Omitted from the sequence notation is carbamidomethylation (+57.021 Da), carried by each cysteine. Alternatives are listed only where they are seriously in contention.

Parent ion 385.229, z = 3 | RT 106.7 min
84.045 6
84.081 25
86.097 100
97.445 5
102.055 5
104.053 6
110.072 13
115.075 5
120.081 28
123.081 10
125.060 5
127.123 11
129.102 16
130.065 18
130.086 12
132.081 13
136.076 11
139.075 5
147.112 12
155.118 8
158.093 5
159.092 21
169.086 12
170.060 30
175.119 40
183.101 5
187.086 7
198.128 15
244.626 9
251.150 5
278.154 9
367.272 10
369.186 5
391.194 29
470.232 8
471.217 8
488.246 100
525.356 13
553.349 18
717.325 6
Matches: {"(+26.02)-KLVWIPSER": "70%"}
Ion assignments: 488.246 -> y4+ | 86.097 -> imm. L/I | 175.119 -> y1+ | 391.194 -> y3+ | 84.081 -> imm. K-NH3 | 159.092 -> imm. W | 553.349 -> b4+ | 525.356 -> a4+ | 127.123 -> a1+ | 367.272 -> b3+ | 244.626 -> y4++ | 471.217 -> y4-NH3+ | 155.118 -> b1+ | 470.232 -> y4-H2O+ | 84.045 -> imm. E-H2O | 158.093 -> y1-NH3+ | 102.055 -> imm. E

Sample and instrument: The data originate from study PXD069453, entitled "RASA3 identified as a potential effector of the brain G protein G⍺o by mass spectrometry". Sample source (organism): Mus musculus. The study asks whether activated Gαo directly binds effector proteins in the brain. Gαo complexes were immunopurified from mouse brain lysates pretreated with GDP or GTPγS, with control IgG immunoprecipitations as negative controls, in triplicate, and analysed by LC-MS/MS to find proteins enriched with active Gαo. Sample details: material: whole brain lysate immunoprecipitate; treatment: control IgG IP; extract: gel plug in-gel tryptic digest. Proteolysis: trypsin. Spectra were acquired by HCD fragmentation; the instrument was Q Exactive Plus.